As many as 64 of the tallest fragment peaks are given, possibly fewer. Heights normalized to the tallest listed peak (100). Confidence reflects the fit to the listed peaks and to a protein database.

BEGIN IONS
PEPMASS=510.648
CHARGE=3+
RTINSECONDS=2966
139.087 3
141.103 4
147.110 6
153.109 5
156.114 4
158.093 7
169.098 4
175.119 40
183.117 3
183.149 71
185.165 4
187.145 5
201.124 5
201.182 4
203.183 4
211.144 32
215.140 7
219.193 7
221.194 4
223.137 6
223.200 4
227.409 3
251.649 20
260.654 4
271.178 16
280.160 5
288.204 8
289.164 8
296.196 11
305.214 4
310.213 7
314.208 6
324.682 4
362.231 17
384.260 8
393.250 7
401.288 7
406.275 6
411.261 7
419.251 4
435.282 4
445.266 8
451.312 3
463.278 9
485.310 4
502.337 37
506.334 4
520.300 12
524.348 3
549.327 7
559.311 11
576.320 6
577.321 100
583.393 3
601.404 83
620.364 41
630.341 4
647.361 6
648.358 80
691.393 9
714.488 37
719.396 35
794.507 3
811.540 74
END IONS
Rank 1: (+304.21)-GTGGAAPIVTLLR [99%]
PTMs: an iTRAQ 8-plex tag on the N-terminus | Elemental formula: C61[13C]7H120N19[15N]O19 | Explained intensity: 86% | Backbone bonds with an ion: 12 of 12 | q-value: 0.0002
Ion assignments:
- b4, 577.321
- y5, 601.404
- b5, 648.358
- y7, 811.540
- internal PI-CO, 183.149
- a5, 620.364
- y1, 175.119
- y6, 714.488
- y4, 502.337
- b6, 719.396
- internal PI, 211.144
- b1, 362.231
- y2-NH3, 271.178
- b3, 520.300
- internal IVT-H2O, 296.196
- b4-H2O, 559.311
- b2, 463.278
- y3-NH3, 384.260
- b2-H2O, 445.266
- y2, 288.204
- internal PIV, 310.213
- a4, 549.327
- y1-NH3, 158.093
- y3, 401.288
- internal PIVT, 411.261
- internal TL, 215.140
- y7(2+), 406.275
- internal IVT, 314.208
- internal TL-CO, 187.145
- internal VT, 201.124
- internal AP-CO, 141.103
- y4-NH3, 485.310
- a2, 435.282
- b5-H2O, 630.341
- intact tag, 305.214
- internal AP, 169.098
- internal PIVTL, 524.348
- y5-H2O, 583.393
- y7-NH3, 794.507

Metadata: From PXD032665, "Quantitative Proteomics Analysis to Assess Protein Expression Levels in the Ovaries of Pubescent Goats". The sample was prepared from Capra hircus. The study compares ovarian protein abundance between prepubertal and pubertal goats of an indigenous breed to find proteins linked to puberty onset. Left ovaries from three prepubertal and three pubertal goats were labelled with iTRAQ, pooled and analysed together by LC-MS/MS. Sample details: strain: Anhui white goat; material: ovary; itraq mix: prepubertal and pubertal ovaries. Proteolysis: trypsin. The peptides were measured on Q Exactive HF.